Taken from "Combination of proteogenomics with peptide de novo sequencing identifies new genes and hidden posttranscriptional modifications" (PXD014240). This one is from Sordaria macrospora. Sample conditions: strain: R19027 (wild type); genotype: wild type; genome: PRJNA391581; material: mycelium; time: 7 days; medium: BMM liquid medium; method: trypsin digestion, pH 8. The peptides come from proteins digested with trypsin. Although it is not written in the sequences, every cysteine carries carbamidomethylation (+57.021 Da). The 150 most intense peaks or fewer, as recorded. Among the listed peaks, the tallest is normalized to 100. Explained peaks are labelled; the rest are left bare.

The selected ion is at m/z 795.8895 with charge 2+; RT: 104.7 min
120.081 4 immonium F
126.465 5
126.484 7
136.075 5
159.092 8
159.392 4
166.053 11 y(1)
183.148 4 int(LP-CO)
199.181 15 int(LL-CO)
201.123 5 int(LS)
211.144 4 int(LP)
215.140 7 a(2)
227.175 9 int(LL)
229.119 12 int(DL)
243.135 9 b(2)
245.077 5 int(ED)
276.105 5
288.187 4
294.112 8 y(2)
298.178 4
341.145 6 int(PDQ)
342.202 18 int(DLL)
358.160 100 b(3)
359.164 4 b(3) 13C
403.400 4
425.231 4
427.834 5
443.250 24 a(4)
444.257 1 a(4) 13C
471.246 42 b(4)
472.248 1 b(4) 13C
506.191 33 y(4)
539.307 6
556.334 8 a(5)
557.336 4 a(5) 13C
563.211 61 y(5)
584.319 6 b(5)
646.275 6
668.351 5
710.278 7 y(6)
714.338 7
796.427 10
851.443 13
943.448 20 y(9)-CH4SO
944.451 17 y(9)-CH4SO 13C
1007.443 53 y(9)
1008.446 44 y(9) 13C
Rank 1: LEDLLPLSFGPDQM(ox)
Conf.: secure
Alternatives: none
Modifications: oxidation on M14
Chemical formula: C71H111N15O24S
Calculated mass: 1589.7647 Da
Precursor error: -0.2 ppm
Matched intensity: 84%
Backbone bonds with an ion: 9 of 13
Protein match: CMP/dCMP-type deaminase domain-containing protein (SMACR_12837, A0A8S8ZZ39)
Organism: Sordaria macrospora
Measured neutral mass: 1589.764 Da
Specificity: one end was not made by the enzyme
Residues whose order the peaks leave open: L1-E2, P6-S8, P11-D12